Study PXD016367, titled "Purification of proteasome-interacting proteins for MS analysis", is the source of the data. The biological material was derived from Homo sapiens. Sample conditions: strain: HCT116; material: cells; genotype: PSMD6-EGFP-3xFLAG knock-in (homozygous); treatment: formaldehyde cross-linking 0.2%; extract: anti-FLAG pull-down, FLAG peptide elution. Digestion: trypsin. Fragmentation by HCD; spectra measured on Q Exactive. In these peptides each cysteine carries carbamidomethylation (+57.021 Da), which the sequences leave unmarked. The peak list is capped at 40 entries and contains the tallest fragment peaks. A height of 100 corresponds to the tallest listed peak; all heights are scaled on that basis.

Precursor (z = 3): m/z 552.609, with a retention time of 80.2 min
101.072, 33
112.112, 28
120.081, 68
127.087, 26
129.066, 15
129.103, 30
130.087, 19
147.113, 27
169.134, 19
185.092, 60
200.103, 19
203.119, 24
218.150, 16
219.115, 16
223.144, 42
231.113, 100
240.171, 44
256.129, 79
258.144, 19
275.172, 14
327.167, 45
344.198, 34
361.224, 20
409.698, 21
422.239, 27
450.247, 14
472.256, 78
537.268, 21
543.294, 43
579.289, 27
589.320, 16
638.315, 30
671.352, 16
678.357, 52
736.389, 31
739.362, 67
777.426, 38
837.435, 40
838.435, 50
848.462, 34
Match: (+26)-FGIQAQM(ox)VTTDFQK
ID confidence: strong
Modified residues: an acetaldehyde adduct on the N-terminus and oxidation on M7 | Calculated mass: 1654.8025 Da | Matched intensity: 51% | Bonds covered: 12 of 13 | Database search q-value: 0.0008 | Protein: Proteasome subunit beta type-3 (PSMB3, P49720) | Protein's organism: Homo sapiens | Measured neutral mass: 1654.805 Da | Stretches of unproven order: F1-G2
Annotation:
147.113  y1
275.172  y2
422.239  y3
537.268  y4
638.315  y5
739.362  y6
838.435  y7
231.113  b2
344.198  b3
472.256  b4
543.294  b5
671.352  b6
129.103  y1-H2O
130.087  y1-NH3
258.144  y2-NH3
203.119  a2
200.103  int. QA
101.072  imm Q
120.081  imm F